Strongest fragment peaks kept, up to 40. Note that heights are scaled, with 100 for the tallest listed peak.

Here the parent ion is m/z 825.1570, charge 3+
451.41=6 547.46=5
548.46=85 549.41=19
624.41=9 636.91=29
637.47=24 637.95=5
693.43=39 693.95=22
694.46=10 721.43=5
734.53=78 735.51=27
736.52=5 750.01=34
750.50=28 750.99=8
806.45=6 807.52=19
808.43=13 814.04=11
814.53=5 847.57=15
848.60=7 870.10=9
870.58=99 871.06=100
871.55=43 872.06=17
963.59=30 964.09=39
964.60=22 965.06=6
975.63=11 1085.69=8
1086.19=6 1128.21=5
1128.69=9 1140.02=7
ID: [+304.2054]-LEDVAQLQALLQIWPK[+304.2054] [probable, 90%]
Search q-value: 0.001; From protein: Phosphatidylinositol 4,5-bisphosphate 3-kinase catalytic subunit beta isoform (Pik3cb, Q8BTI9); Location: 579-594; Organism: Mus musculus; Order taken from the database: L1-E2, D3-L10
Peak assignments:
451.41	y1
548.46	y2
734.53	y3
847.57	y4
975.63	y5
547.46	b2
693.43	b10(2+)
750.01	b11(2+)
814.04	b12(2+)
870.58	b13(2+)
963.59	b14(2+)
636.91	y8(2+) or b9(2+)
549.41	y2 isotope
735.51	y3 isotope
848.60	y4 isotope

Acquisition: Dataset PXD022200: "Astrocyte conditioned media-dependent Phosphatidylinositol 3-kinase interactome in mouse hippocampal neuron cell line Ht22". The analysed material came from Mus musculus. The study asks which proteins bind neuronal PI3K in response to astrocyte-secreted signals. Light formalin crosslinking, p85 PI3K immunoprecipitation, urea denaturation, TCEP/4-vinylpyridine, trypsin digest, iTRAQ 8plex, pooled; C18 pH 2 cleanup plus high-pH RP fractions; 260-min nano-LC C18, Orbitrap Fusion SPS-MS3 reporter quantification. Conditions of this sample: strain: Ht22; material: cells; extract: PI3K p85 immunoprecipitate; mixed channels: astrocyte conditioned media x3, cell-free media x3, blocking-peptide negative control. The protein sample was treated with trypsin for digestion. Spectra were recorded on Orbitrap Fusion using CID fragmentation. Fragment masses are of low resolution, good to about 0.5 m/z.